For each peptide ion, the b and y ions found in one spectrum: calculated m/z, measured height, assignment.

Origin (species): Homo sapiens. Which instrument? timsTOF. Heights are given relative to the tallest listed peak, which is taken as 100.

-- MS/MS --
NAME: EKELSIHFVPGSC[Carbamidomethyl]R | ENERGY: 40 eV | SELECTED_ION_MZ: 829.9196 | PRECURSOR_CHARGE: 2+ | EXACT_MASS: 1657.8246
peak_mz  norm. int.  assignment
500.271  45  b(4)
576.256  100  y(5)
675.324  91  y(6)
700.388  68  b(6)
822.393  62  y(7)
959.452  55  y(8)
1072.536  37  y(9)
1083.583  12  b(9)
1159.568  47  y(10)

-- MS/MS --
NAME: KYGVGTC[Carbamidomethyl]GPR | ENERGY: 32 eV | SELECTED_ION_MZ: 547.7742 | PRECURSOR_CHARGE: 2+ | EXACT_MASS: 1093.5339
peak_mz  norm. int.  assignment
292.166  26  b(2)
329.193  47  y(3)
590.271  24  y(5)
647.293  54  y(6)
746.361  24  y(7)
803.383  100  y(8)
966.446  42  y(9)

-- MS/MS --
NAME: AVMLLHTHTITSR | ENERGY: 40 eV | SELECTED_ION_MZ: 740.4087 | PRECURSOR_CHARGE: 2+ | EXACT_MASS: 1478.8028
peak_mz  norm. int.  assignment
302.153  42  b(3)
363.199  31  y(3)
415.237  100  b(4)
476.283  35  y(4)
577.330  17  y(5)
665.380  38  b(6)
714.389  50  y(6)
766.428  20  b(7)
815.437  49  y(7)
952.496  17  y(8)
1065.580  16  y(9)
1305.698  12  b(12)

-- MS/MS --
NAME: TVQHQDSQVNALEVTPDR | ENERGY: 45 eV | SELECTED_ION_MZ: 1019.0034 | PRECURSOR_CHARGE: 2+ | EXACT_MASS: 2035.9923
peak_mz  norm. int.  assignment
387.199  60  y(3)
466.241  27  b(4)
488.246  66  y(4)
587.315  91  y(5)
709.326  100  b(6)
716.357  66  y(6)
829.441  99  y(7)
924.417  49  b(8)
1014.521  99  y(9)
1113.590  12  y(10)
1328.680  73  y(12)

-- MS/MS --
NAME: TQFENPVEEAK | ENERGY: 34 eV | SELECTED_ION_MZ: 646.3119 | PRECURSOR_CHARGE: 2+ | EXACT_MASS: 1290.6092
peak_mz  norm. int.  assignment
347.193  96  y(3)
377.182  43  b(3)
476.235  22  y(4)
620.267  43  b(5)
672.356  100  y(6)
786.399  62  y(7)
915.442  17  y(8)
1062.510  77  y(9)

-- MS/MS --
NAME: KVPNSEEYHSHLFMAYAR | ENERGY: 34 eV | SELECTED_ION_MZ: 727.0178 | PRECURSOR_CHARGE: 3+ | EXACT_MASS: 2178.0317
peak_mz  norm. int.  assignment
246.156  51  y(2)
480.257  18  y(4)
504.758  49  y(8)²⁺
542.757  70  b(9)²⁺
548.274  99  y(9)²⁺
586.273  78  b(10)²⁺
611.297  60  y(5)
654.802  69  b(11)²⁺
698.335  34  y(11)²⁺
711.344  79  b(12)²⁺
758.365  100  y(6)
762.856  49  y(12)²⁺
784.384  30  b(7)
871.449  47  y(7)
976.441  61  y(16)²⁺
1008.508  65  y(8)
1025.976  82  y(17)²⁺

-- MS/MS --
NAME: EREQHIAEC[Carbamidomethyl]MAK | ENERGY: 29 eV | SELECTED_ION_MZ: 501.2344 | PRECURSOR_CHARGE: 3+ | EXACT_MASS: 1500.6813
peak_mz  norm. int.  assignment
340.659  40  b(5)²⁺
349.190  34  y(3)
397.201  40  b(6)²⁺
415.194  74  b(3)
432.720  42  b(7)²⁺
480.225  23  y(8)²⁺
497.241  39  b(8)²⁺
509.221  21  y(4)
543.252  40  b(4)
544.255  24  y(9)²⁺
577.256  73  b(9)²⁺
608.776  40  y(10)²⁺
638.264  28  y(5)
678.295  19  b(11)²⁺
680.311  100  b(5)
709.301  81  y(6)
793.395  21  b(6)
822.385  37  y(7)
864.432  13  b(7)
993.475  22  b(8)

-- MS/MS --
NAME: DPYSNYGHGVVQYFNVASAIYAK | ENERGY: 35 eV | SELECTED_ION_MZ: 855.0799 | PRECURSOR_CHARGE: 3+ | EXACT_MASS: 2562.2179
peak_mz  norm. int.  assignment
494.297  35  y(4)
545.733  88  b(10)²⁺
577.225  41  b(5)
595.267  50  b(11)²⁺
652.366  40  y(6)
659.297  47  b(12)²⁺
723.404  100  y(7)
737.390  47  y(13)²⁺
814.362  52  b(14)²⁺
822.472  37  y(8)
936.515  26  y(9)
1083.583  28  y(10)
1090.459  41  b(10)
1317.586  13  b(12)

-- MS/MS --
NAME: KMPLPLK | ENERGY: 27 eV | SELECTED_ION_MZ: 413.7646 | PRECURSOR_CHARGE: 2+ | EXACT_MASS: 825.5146
peak_mz  norm. int.  assignment
260.197  37  y(2)
357.250  100  y(3)
470.280  44  b(4)
470.334  47  y(4)
567.332  27  b(5)
567.386  81  y(5)
680.416  44  b(6)
698.427  66  y(6)